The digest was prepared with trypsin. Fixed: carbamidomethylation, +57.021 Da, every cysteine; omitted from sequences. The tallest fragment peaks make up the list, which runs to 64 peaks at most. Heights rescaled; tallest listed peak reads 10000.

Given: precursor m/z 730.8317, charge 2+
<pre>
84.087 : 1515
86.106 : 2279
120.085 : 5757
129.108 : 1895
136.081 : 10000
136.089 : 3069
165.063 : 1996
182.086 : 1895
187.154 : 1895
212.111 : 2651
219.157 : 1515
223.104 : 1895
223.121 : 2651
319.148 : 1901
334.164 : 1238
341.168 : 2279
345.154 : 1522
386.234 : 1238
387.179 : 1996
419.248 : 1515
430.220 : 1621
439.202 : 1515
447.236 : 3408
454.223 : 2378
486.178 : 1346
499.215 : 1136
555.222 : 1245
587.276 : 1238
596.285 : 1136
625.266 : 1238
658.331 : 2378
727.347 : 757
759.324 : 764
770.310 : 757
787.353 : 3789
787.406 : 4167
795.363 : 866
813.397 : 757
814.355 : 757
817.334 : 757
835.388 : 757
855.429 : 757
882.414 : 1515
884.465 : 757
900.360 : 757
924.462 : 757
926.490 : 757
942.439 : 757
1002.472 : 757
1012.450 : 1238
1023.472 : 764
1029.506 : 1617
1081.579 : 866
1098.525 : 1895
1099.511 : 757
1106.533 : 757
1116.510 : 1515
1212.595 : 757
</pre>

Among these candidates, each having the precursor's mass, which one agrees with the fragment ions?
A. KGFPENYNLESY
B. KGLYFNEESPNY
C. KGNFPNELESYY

C - KGNFPNELESYY.

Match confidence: 99%
Interpreted peaks:
y1: 182.086
y2: 345.154
b4: 447.236
b6: 658.331
b7: 787.353
b9: 1029.506
b10: 1116.510
y7-NH3: 900.360
b4-NH3: 430.220
b8-H2O: 882.414
b9-NH3: 1012.450
b10-H2O: 1098.525
b10-NH3: 1099.511